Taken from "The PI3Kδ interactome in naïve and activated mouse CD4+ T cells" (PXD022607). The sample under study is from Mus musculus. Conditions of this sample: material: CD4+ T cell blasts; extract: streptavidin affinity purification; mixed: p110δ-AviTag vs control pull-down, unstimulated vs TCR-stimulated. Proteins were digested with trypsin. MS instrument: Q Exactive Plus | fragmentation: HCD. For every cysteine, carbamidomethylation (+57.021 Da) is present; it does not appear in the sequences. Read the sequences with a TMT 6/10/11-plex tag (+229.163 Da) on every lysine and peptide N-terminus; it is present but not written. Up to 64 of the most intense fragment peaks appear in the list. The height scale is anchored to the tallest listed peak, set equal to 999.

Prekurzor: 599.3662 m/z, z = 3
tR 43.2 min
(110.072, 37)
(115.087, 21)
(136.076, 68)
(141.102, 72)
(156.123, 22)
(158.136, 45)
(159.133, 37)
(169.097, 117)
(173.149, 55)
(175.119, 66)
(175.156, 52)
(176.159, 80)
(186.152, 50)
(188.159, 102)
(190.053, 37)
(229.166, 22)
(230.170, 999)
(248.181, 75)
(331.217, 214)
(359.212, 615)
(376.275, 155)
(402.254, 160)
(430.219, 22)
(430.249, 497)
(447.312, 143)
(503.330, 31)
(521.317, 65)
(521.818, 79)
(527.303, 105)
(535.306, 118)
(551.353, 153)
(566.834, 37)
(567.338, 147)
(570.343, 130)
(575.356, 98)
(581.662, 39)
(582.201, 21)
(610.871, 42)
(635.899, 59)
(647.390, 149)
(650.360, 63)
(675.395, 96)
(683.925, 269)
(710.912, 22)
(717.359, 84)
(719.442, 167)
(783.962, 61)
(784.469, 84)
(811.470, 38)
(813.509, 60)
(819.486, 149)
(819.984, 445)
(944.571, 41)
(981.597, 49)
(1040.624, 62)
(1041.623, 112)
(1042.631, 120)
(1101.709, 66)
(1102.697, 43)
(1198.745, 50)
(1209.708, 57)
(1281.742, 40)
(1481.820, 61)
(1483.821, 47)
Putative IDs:
* EAPAPPKAEAK: 0.99
Molecular formula: C73[13C]12H141N16[15N]3O22
Calculated mass: 1795.0812 Da
Share of listed intensity explained: 58%
Protein match: Large ribosomal subunit protein uL23 (Rpl23a, P62751)
Stretches of unproven order: P6-K7
What each peak is: int(AP-CO) at 141.102; int(AP) at 169.097; tag ion at 230.170; a1 at 331.217; b1 at 359.212; y1 at 376.275; a2 at 402.254; b2 at 430.249; y2 at 447.312; b3 at 527.303; y6 2+ at 551.353; b7-NH3 2+ at 566.834; b7 2+ at 575.356; b8 2+ at 610.871; y4 at 647.390; b9 2+ at 675.395; y9 2+ at 683.925; b10 2+ at 710.912; y10 2+ at 719.442; y6 at 1101.709; y7 at 1198.745